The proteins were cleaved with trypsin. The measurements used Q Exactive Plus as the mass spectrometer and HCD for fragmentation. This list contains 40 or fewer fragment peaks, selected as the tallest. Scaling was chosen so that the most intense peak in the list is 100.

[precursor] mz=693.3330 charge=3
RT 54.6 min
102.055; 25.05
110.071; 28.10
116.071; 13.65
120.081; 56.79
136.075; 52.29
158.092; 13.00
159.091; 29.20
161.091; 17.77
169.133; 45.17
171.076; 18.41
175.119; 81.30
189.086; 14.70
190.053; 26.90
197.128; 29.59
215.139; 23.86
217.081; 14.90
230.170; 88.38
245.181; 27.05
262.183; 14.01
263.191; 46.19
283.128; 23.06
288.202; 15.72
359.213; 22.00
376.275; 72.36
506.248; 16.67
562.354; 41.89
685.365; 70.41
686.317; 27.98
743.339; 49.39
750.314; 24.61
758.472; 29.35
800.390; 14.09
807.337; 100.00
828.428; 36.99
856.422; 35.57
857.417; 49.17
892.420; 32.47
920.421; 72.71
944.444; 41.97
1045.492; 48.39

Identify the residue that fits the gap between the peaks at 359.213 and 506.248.
Gap of 147.035 observed, consistent with residue mass 147.035 for methionine (M) with oxidation.

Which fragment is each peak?
y1 +R 175.12
y2 +I 288.20
y5 +SFY 685.37
y6 +D 800.39
y7 +G 857.42
y8 +S 944.44
y9 +T 1045.49
b1 +[TMT6plex]-E 359.21
b2 +M[Oxidation] 506.25
b4 +ED 750.31
b5 +G 807.34
b6 +L 920.42
y1-NH3 158.09
b4-CH4SO 686.32
b5-CH4SO 743.34
b6-CH4SO 856.42
a6 892.42
int. TS-CO 161.09
int. TS-H2O 171.08
int. TS 189.09
int. IT-H2O 197.13
int. IT 215.14
Imm-E 102.06
Imm-F 120.08
Imm-Y 136.08
tag ion 230.17

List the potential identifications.
1) [TMT6plex]-EM[Oxidation]EDGLITSGDSFYIR | high

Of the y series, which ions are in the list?
y1, y2, y5, y6, y7, y8 and y9.

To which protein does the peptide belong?
Caspase recruitment domain-containing protein 11 (Card11, Q8CIS0), residues 769 to 784.